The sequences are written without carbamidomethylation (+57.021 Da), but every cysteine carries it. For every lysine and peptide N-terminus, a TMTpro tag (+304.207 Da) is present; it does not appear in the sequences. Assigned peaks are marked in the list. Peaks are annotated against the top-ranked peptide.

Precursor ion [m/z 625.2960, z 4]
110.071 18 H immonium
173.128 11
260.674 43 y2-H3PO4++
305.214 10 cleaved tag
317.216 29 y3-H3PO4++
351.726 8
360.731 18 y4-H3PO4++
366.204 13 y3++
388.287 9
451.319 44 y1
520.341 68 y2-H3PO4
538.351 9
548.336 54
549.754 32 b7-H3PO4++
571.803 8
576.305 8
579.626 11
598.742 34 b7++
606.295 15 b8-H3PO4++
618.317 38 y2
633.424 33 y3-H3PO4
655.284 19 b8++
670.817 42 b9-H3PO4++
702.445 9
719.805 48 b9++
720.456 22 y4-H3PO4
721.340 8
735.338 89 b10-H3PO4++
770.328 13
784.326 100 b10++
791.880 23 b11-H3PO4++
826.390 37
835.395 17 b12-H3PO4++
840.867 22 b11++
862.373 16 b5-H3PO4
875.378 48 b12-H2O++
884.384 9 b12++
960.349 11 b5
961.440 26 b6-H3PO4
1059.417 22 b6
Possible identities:
  EDS[Phospho]DEVHLEELSLS[Phospho]K (high, 99%)
Modifications: phosphorylation on S3 and phosphorylation on S14
Elemental formula: C88[13C]14H168N20[15N]4O43P2
Calculated monoisotopic mass: 2497.1523 Da
Intensity explained: 83%

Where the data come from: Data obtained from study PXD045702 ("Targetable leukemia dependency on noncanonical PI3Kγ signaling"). This sample is of Homo sapiens origin. Experimental condition: extract: phosphopeptide enrichment (Fe-NTA). Digestion of the proteins employed trypsin. MS/MS on Orbitrap Fusion Lumos, fragmentation by HCD.